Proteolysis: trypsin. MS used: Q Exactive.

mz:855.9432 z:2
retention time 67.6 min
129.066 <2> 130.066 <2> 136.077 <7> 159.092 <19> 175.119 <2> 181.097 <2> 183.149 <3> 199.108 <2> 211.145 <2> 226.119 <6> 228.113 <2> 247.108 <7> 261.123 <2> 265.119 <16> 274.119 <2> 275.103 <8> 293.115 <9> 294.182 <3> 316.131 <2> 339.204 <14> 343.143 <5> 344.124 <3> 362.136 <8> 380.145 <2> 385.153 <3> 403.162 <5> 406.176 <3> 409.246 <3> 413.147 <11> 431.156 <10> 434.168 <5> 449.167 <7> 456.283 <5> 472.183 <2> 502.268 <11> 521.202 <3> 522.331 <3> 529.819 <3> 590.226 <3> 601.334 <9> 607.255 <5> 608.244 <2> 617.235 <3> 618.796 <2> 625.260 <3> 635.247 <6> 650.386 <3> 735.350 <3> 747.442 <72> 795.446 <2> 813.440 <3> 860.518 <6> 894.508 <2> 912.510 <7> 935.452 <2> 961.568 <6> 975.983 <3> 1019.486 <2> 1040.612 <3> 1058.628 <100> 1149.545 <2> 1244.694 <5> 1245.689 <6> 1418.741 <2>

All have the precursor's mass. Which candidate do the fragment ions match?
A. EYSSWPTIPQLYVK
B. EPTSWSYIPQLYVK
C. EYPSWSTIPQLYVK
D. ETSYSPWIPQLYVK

Best fit: A
Series b and y, matched ions: 12 for A, 5 for B, 8 for C and 5 for D.

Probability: 99%
Peak labels:
  1058.628 y9
  747.442 y6
  159.092 Imm-W
  265.119 a2
  339.204 int. IPQ
  502.268 int. PQLY
  293.115 b2
  601.334 int. PQLYV
  362.136 b3-H2O
  275.103 b2-H2O
  449.167 b4-H2O
  136.077 Imm-Y
  1245.689 y10 M+1
  635.247 b5-H2O
  226.119 int. PQ
  961.568 y8
  860.518 y7
  1244.694 y10
  529.819 y9++
  409.246 y3
  522.331 y4
  1040.612 y9-H2O
  183.149 int. IP-CO
  650.386 y5
  211.145 int. IP
  380.145 b3
  199.108 int. PT
  1418.741 y12
  181.097 int. PT-H2O
  274.119 int. SW